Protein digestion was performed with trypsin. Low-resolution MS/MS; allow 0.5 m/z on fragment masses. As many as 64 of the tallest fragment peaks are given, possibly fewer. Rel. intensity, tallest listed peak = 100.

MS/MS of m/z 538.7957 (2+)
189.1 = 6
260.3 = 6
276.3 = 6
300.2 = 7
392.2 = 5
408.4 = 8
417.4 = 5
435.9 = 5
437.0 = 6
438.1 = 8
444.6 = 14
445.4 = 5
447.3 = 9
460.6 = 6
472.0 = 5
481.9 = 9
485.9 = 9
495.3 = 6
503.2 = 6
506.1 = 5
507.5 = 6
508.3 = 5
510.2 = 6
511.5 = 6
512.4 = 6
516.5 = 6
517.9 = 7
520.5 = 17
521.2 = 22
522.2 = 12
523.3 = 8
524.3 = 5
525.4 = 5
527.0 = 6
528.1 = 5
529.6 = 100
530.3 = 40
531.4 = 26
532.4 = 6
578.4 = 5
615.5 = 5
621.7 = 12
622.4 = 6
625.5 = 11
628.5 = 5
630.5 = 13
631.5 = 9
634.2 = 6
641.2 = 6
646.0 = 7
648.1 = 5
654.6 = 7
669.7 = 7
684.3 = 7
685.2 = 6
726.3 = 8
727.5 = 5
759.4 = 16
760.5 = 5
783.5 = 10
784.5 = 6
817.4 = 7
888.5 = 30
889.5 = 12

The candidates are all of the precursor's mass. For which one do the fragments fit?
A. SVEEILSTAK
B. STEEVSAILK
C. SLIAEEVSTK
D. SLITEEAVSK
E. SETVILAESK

B. A count of matched b and y ions gives 3 for A, 10 for B, 1 for C, 1 for D and 4 for E.

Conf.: 0.99
Peaks accounted for: b2 189.1 | y2 260.3 | b3-H2O 300.2 | y4 or y8^2 444.6 | b4 447.3 | precursor-H2O^2 529.6 | y6 630.5 | y7 759.4 | y7+i 760.5 | b8 817.4 | y8 888.5 | y8+i 889.5